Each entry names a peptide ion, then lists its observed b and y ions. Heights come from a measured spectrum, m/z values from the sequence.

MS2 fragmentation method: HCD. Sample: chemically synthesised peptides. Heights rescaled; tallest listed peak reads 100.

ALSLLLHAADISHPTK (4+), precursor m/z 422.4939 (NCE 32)
345.213 / 100 <y3>; 538.778 / 88 <y10(2+)>
939.489 / 42 <y9>; 185.128 / 36 <b2>
868.452 / 28 <y8>; 651.862 / 24 <y12(2+)>
569.304 / 22 <y5>; 147.113 / 20 <y1>
248.160 / 18 <y2>; 682.388 / 14 <y6>
797.415 / 14 <y7>; 482.272 / 10 <y4>
359.521 / 9 <y10(3+)>; 1076.548 / 9 <y10>
341.698 / 6 <y6(2+)>; 470.248 / 6 <y9(2+)>
708.404 / 6 <y13(2+)>; 397.216 / 5 <y11(3+)>
241.640 / 4 <y4(2+)>; 434.910 / 4 <y12(3+)>
751.920 / 4 <y14(2+)>; 272.160 / 3 <b3>
285.156 / 3 <y5(2+)>; 434.730 / 3 <y8(2+)>
472.605 / 3 <y13(3+)>; 399.211 / 1 <y7(2+)>

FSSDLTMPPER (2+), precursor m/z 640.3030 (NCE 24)
498.267 / 100 <y4>; 730.355 / 46 <y6>
629.308 / 28 <y5>; 1045.498 / 21 <y9>
235.108 / 12 <b2>; 843.439 / 12 <y7>
437.167 / 10 <b4>; 782.339 / 10 <b7>
958.466 / 9 <y8>; 550.251 / 7 <b5>
1132.530 / 6 <y10>; 651.298 / 5 <b6>
175.119 / 4 <y1>; 401.214 / 3 <y3>
523.253 / 2 <y9(2+)>

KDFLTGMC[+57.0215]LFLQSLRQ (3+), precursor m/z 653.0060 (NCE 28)
631.352 / 100 <y5>; 744.436 / 63 <y6>
503.294 / 62 <y4>; 147.076 / 50 <y1>
1066.506 / 39 <b9>; 891.505 / 38 <y7>
905.971 / 29 <b15(2+)>; 953.422 / 25 <b8>
1213.574 / 23 <b10>; 303.178 / 20 <y2>
416.262 / 18 <y3>; 504.282 / 18 <b4>
793.391 / 14 <b7>; 477.215 / 11 <b8(2+)>
372.722 / 10 <y6(2+)>; 607.291 / 10 <b10(2+)>
316.180 / 9 <y5(2+)>; 533.757 / 9 <b9(2+)>
605.329 / 9 <b5>; 1004.589 / 7 <y8>
446.256 / 6 <y7(2+)>; 662.351 / 6 <b6>
1326.658 / 6 <b11>; 771.378 / 5 <b13(2+)>
727.862 / 4 <b12(2+)>; 857.444 / 4 <y14(2+)>
582.813 / 3 <y9(2+)>; 663.833 / 3 <b11(2+)>
1164.619 / 3 <y9>

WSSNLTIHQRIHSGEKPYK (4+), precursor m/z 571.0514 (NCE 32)
699.040 / 100 <y18(3+)>; 740.394 / 71 <y12(2+)>
670.029 / 62 <y17(3+)>; 847.460 / 61 <y14(2+)>
796.936 / 43 <y13(2+)>; 147.113 / 33 <y1>
671.865 / 31 <y11(2+)>; 407.229 / 28 <y3>
565.309 / 27 <y14(3+)>; 664.366 / 25 <y5>
641.018 / 23 <y16(3+)>; 712.364 / 23 <b18(3+)>
493.932 / 20 <y12(3+)>; 808.420 / 14 <y7>
603.004 / 12 <y15(3+)>; 904.002 / 12 <y15(2+)>
535.324 / 9 <y4>; 809.416 / 9 <b14(2+)>
310.176 / 8 <y2>; 607.836 / 8 <y10(2+)>
721.388 / 8 <y6>; 961.024 / 8 <y16(2+)>
473.243 / 5 <y8(2+)>; 737.389 / 5 <b12(2+)>
780.905 / 5 <b13(2+)>

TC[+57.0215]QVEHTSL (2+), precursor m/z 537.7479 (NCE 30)
262.086 / 100 <b2>; 813.410 / 64 <y7>
685.352 / 40 <y6>; 457.241 / 31 <y4>
487.224 / 31 <y8(2+)>; 586.283 / 31 <y5>
390.144 / 27 <b3>; 219.134 / 23 <y2>
378.161 / 14 <b6(2+)>; 755.314 / 12 <b6>
132.102 / 11 <y1>; 472.201 / 11 <b8(2+)>
428.685 / 10 <b7(2+)>; 489.213 / 10 <b4>
973.441 / 10 <y8>; 110.071 / 9 <imm H>
856.362 / 8 <b7>; 320.182 / 7 <y3>
618.255 / 7 <b5>; 943.394 / 7 <b8>

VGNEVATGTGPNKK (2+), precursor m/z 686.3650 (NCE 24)
873.479 / 100 <y9>; 400.183 / 42 <b4>
802.442 / 41 <y8>; 701.394 / 33 <y7>
972.547 / 33 <y10>; 636.831 / 30 <y13(2+)>
608.320 / 27 <y12(2+)>; 499.251 / 24 <b5>
543.325 / 13 <y5>; 147.113 / 10 <y1>
570.288 / 10 <b6>; 271.140 / 9 <b3>
644.373 / 8 <y6>; 486.303 / 6 <y4>
551.299 / 6 <y11(2+)>; 1101.590 / 5 <y11>
1225.617 / 5 <b13>; 275.208 / 4 <y2>
829.405 / 4 <b9>; 671.336 / 3 <b7>
1097.522 / 3 <b12>; 486.777 / 2 <y10(2+)>
728.357 / 2 <b8>; 886.427 / 2 <b10>

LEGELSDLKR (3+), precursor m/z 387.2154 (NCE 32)
618.357 / 100 <y5>; 731.441 / 45 <y6>
416.298 / 38 <y3>; 175.119 / 29 <y1>
531.325 / 29 <y4>; 366.224 / 17 <y6(2+)>
303.214 / 15 <y2>; 309.682 / 13 <y5(2+)>
243.134 / 10 <b2>; 459.256 / 9 <y8(2+)>
208.653 / 8 <y3(2+)>; 300.155 / 4 <b3>
860.484 / 4 <y7>; 917.505 / 4 <y8>
152.111 / 2 <y2(2+)>; 266.166 / 2 <y4(2+)>
430.745 / 2 <y7(2+)>; 523.777 / 2 <y9(2+)>

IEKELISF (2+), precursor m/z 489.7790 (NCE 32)
166.086 / 100 <y1>; 253.118 / 86 <y2>
613.356 / 42 <b5>; 371.229 / 26 <b3>
500.271 / 25 <b4>; 243.134 / 22 <b2>
736.424 / 21 <y6>; 865.467 / 16 <y7>
726.440 / 14 <b6>; 813.472 / 7 <b7>

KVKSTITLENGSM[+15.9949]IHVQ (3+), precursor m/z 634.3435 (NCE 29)
147.076 / 100 <y1>; 901.420 / 49 <y8>
787.377 / 40 <y7>; 383.204 / 34 <y3>
758.477 / 31 <b7>; 246.145 / 17 <y2>
436.284 / 17 <b8(2+)>; 643.323 / 17 <y5>
657.429 / 17 <b6>; 730.355 / 17 <y6>
837.430 / 17 <y15(2+)>; 1030.462 / 17 <y9>
496.288 / 14 <y4>; 871.561 / 14 <b8>
1000.604 / 14 <b9>; 379.742 / 11 <b7(2+)>
500.806 / 11 <b9(2+)>; 451.213 / 9 <y8(2+)>
557.827 / 9 <b10(2+)>; 228.171 / 6 <b2>
544.345 / 6 <b5>

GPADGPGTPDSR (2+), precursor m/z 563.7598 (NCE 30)
786.374 / 100 <y8>; 729.353 / 90 <y7>
262.151 / 74 <y2>; 901.401 / 60 <y9>
474.231 / 53 <y4>; 155.081 / 47 <b2>
341.146 / 46 <b4>; 972.438 / 36 <y10>
226.119 / 34 <b3>; 535.249 / 22 <y11(2+)>
398.167 / 21 <b5>; 865.369 / 13 <b10>
632.300 / 12 <y6>; 575.278 / 10 <y5>
653.289 / 10 <b8>; 365.180 / 7 <y7(2+)>
175.119 / 3 <y1>; 393.691 / 3 <y8(2+)>
377.178 / 2 <y3>; 552.241 / 2 <b7>

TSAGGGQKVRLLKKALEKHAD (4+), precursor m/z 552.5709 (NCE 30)
673.732 / 100 <y19(3+)>; 650.053 / 55 <y18(3+)>
189.087 / 23 <b2>; 702.743 / 23 <y20(3+)>
631.046 / 8 <y17(3+)>; 134.045 / 7 <y1>
342.141 / 7 <y3>; 668.401 / 4 <b19(3+)>
783.400 / 4 <y7>; 205.082 / 3 <y2>
456.251 / 3 <y8(2+)>; 520.298 / 3 <y9(2+)>
612.039 / 3 <y16(3+)>; 317.146 / 2 <b4>
470.236 / 2 <y4>; 475.628 / 2 <b14(3+)>
599.278 / 2 <y5>; 712.362 / 2 <y6>
392.203 / 1 <y7(2+)>; 911.495 / 1 <y8>

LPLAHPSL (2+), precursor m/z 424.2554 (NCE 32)
367.713 / 100 <y7(2+)>; 316.187 / 95 <y3>
637.367 / 40 <y6>; 734.420 / 38 <y7>
110.071 / 33 <imm H>; 524.283 / 26 <y5>
211.144 / 23 <b2>; 358.708 / 20 <b7(2+)>
219.134 / 17 <y2>; 453.246 / 14 <y4>
132.102 / 7 <y1>; 532.324 / 5 <b5>
716.409 / 3 <b7>; 324.228 / 2 <b3>
395.265 / 2 <b4>

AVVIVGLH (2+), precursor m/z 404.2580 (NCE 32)
156.077 / 100 <y1>; 425.251 / 59 <y4>
171.113 / 51 <b2>; 326.182 / 38 <y3>
538.335 / 31 <y5>; 270.181 / 28 <b3>
637.403 / 24 <y6>; 269.161 / 16 <y2>
383.265 / 6 <b4>; 482.334 / 3 <b5>